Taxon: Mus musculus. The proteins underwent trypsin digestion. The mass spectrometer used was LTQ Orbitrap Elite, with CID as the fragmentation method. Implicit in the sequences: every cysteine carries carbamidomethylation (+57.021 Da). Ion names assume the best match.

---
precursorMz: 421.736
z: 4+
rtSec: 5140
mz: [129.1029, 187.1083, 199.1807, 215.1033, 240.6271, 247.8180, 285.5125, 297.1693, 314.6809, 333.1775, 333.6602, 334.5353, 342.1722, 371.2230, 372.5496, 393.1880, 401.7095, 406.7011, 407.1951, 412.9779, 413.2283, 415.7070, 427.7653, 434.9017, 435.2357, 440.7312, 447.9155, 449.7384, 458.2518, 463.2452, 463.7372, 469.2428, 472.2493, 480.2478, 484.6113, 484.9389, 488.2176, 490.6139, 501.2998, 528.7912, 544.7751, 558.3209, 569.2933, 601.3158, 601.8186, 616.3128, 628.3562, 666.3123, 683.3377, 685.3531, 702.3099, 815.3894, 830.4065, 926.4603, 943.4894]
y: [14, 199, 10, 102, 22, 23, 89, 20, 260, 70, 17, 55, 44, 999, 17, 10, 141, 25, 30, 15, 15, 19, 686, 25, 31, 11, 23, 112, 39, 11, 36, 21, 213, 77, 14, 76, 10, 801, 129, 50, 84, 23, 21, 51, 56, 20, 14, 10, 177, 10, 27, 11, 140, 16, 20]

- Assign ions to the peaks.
  y1-H2O at 129.1029, a2 at 187.1083, b2 at 215.1033, y7^3 at 247.8180, y8^3 at 285.5125, y6^2 at 314.6809, b6-NH3^2 at 333.6602, y9^3 at 334.5353, b6^2 at 342.1722, y7^2 at 371.2230, y10^3 at 372.5496, b7-H2O^2 at 406.7011, b7-NH3^2 at 407.1951, b7^2 at 415.7070, y8^2 at 427.7653, y12^3 at 447.9155, b8-H2O^2 at 463.2452, b8-NH3^2 at 463.7372, int(KPEN) at 469.2428, b8^2 at 472.2493, int(PENF) at 488.2176, y13^3 at 490.6139, y9^2 at 501.2998, b9^2 at 528.7912, y10^2 at 558.3209, b5 at 569.2933, y6 at 628.3562, b6-NH3 at 666.3123, b6 at 683.3377, b7 at 830.4065, b8-NH3 at 926.4603, b8 at 943.4894

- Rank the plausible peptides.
  1. DVKPENFLIGRPGNK (0.99)

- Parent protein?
  Casein kinase I isoform gamma-3 (Csnk1g3, Q8C4X2), residues 162 to 176.